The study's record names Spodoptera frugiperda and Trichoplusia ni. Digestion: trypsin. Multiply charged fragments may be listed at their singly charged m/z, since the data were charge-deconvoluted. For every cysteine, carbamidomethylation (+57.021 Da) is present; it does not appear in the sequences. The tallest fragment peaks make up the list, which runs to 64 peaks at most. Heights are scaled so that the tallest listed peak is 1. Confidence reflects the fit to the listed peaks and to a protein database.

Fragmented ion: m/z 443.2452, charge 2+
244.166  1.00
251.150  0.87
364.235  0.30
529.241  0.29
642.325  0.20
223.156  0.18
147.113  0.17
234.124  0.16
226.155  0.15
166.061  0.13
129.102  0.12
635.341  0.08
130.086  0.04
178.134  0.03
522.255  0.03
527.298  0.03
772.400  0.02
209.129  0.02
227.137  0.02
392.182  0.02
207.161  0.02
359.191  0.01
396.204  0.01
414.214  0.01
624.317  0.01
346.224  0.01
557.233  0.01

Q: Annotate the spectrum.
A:
y1-H2O 129.102
y1-NH3 130.086
y1 147.113
a2 223.156
y2-H2O 226.155
y2-NH3 227.137
y2 244.166
b2 251.150
b3-H2O 346.224
y3 359.191
b3 364.235
internal IYD 392.182
internal HIY 414.214
y4 522.255
b4 527.298
internal HIYD 529.241
b5-H2O 624.317
y5 635.341
b5 642.325
y6 772.400

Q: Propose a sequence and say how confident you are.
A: LHIYDPK
Probability: 99%

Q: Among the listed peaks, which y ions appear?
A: y1, y2, y3, y4, y5 and y6.

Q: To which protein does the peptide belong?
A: UDP-glucose 6-dehydrogenase (SFRICE_007533, A0A2H1VCB3, Spodoptera frugiperda), residues 541 to 547; number of other genes with the same peptide: 2.

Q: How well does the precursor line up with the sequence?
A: Computed m/z 443.2451, giving +0.3 ppm error.

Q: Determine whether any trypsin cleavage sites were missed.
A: There are none.